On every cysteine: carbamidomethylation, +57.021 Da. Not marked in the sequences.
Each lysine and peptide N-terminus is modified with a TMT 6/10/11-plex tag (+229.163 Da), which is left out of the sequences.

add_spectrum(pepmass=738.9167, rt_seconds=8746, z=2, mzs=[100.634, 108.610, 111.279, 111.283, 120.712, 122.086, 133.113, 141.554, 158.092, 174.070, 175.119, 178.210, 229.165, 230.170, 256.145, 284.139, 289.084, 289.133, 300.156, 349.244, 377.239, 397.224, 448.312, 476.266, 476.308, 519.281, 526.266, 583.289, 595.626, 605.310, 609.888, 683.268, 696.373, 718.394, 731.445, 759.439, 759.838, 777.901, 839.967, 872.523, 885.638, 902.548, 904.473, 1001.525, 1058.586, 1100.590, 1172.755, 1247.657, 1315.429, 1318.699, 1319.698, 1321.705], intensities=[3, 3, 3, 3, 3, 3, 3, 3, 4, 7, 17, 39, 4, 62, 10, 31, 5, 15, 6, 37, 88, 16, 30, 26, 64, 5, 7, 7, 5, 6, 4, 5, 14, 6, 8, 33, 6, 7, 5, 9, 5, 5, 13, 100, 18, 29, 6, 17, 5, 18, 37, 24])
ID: FVPWIEGIMR
Estimated confidence: 0.99
Modified residues: only the fixed ones; Monoisotopic mass: 1475.8162 Da; Backbone bonds with an ion: 8 of 9; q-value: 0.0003; Protein: Plasminogen (PLG, A0ABI7ZLQ3); Position in protein: 801-810; Order taken from the database: I8-M9
Peaks accounted for:
1001.525  y8
377.239  b1
476.308  b2
230.170  cleaved tag
349.244  a1
759.439  b4
284.139  internal PW
448.312  a2
1100.590  y9
476.266  y4
1058.586  b7
175.119  y1
397.224  internal PWI
289.133  y2-NH3
696.373  internal PWIEGI
904.473  y7
256.145  internal PW-CO
872.523  b5
731.445  a4
583.289  internal PWIEG
526.266  internal PWIE
300.156  internal IEG
605.310  y5
718.394  y6
158.092  y1-NH3

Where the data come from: Species: Felis catus. The sample was digested using trypsin. MS/MS acquired on Orbitrap Fusion Lumos.